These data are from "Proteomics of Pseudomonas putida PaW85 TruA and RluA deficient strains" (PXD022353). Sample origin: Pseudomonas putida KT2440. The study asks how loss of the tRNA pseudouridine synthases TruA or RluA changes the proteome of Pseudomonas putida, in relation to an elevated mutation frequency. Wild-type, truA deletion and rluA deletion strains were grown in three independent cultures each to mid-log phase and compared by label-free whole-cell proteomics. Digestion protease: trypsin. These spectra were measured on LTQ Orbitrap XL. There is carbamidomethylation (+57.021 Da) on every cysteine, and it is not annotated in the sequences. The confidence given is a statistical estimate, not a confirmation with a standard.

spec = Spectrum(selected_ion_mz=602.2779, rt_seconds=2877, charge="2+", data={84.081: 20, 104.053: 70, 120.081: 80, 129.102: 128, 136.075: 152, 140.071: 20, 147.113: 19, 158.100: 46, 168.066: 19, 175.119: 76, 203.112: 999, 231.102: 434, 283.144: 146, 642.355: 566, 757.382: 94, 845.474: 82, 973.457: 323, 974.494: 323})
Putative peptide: TESEDPELQR (probable)
Mods: none
Chemical formula: C48H78N14O22
Calculated monoisotopic mass: 1202.5415 Da
Precursor mass error: -0.2 ppm
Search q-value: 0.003
From protein: FAD assembly factor SdhE (sdhE, Q88MZ4)
Position in protein: 63-72
Protein's organism: Pseudomonas putida
Stretches of unproven order: T1-E2, S3-E4, P6-Q9
Explained peaks:
- y1, 175.119
- y5, 642.355
- y6, 757.382
- y8, 973.457